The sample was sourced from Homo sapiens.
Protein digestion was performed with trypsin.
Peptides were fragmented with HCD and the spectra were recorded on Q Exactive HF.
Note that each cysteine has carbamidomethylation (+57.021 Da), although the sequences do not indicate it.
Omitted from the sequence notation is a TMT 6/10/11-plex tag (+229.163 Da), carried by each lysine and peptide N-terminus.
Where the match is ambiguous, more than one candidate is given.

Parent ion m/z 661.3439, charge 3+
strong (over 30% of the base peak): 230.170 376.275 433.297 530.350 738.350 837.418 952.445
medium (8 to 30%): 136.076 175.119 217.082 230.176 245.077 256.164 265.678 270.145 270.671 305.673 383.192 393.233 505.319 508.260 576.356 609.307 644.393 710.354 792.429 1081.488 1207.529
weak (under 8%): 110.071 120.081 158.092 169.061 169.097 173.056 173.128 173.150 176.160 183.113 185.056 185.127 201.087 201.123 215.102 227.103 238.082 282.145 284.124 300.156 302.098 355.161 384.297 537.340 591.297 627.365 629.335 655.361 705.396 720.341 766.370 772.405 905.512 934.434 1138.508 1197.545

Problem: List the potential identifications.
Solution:
- YDTEVDEGSLNPGK, probability 99%

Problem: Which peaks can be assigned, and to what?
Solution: 136.076 immonium Y | 173.128 SL-CO internal | 183.113 SL-H2O internal | 201.123 SL internal | 215.102 VD internal | 217.082 DT internal | 230.170 tag ion | 245.077 DE internal | 265.678 y3++ | 302.098 DEG internal | 376.275 y1 | 393.233 b1 | 433.297 y2 | 508.260 b2 | 530.350 y3 | 591.297 b3-H2O | 609.307 b3 | 627.365 y4-NH3 | 644.393 y4 | 710.354 a4 | 720.341 b4-H2O | 738.350 b4 | 837.418 b5 | 934.434 b6-H2O | 952.445 b6 | 1081.488 b7 | 1138.508 b8 | 1207.529 b9-H2O

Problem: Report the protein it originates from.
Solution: Hexokinase HKDC1 (HKDC1, Q2TB90), residues 724 to 737.

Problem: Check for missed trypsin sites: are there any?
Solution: No missed cleavages.

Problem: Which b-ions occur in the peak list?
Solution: b1, b2, b3, b4, b5, b6, b7 and b8.

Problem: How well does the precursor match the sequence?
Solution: Calculated m/z: 661.3421; error: +2.7 ppm.